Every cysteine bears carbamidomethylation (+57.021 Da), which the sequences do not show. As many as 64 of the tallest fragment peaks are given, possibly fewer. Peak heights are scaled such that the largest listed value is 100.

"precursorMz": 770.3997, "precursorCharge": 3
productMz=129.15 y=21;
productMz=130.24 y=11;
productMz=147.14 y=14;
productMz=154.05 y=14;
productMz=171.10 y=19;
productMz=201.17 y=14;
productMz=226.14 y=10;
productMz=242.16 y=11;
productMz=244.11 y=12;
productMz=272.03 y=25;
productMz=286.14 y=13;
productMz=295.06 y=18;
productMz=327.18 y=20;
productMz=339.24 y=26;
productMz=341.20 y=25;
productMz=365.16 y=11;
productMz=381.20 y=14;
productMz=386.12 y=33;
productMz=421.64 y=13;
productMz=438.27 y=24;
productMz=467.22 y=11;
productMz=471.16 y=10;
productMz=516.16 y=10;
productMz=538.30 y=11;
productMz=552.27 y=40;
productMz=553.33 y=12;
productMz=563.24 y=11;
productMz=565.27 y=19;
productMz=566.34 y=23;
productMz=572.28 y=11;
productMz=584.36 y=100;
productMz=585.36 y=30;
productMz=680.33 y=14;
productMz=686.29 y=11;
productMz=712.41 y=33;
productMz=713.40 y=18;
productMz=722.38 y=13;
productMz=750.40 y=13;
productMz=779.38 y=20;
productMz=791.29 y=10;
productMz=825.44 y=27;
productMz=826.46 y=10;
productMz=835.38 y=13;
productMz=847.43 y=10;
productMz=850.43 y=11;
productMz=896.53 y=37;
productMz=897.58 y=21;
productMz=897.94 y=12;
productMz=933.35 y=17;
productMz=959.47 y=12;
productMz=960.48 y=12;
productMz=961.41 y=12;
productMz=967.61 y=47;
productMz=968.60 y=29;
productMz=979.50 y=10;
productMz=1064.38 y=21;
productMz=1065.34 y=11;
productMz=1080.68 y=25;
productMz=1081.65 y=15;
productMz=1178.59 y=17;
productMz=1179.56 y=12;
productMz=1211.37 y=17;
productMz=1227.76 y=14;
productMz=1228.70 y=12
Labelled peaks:
147.14  y1 +K
244.11  y4(2+) +QLV
584.36  y5 +P
712.41  y6 +K
825.44  y7 +L
896.53  y8 +A
967.61  y9 +A
1080.68  y10 +L
1227.76  y11 +F
680.33  y12(2+) +M
847.43  y15(2+) +SCS
565.27  y15(3+)
897.94  y16(2+) +T
516.16  b4
341.20  y3-H2O
566.34  y5-H2O
272.03  b2-NH3
386.12  b3-NH3
686.29  b6-H2O
933.35  b8-H2O
1064.38  b9-H2O
585.36  y5 iso1
713.40  y6 iso1
826.46  y7 iso1
968.60  y9 iso1
1081.65  y10 iso1
1228.70  y11 iso1
Candidate: QCNLTSCSMFLAALKPQLVK
Conf.: 99%
Modified residues: only the fixed ones
Formula: C100H169N27O29S3
Calculated monoisotopic mass: 2308.1742 Da
Backbone bonds with an ion: 12 of 19
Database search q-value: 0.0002
Species: Trichodesmium erythraeum
Neutral mass: 2308.177 Da

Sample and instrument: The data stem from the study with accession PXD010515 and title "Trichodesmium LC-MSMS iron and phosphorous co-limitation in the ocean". This one is from Trichodesmium erythraeum IMS101. Experimental condition: strain: IMS101. Proteolysis: trypsin. Source instrument: Orbitrap Fusion. Expect fragment mass errors of up to 0.5 m/z.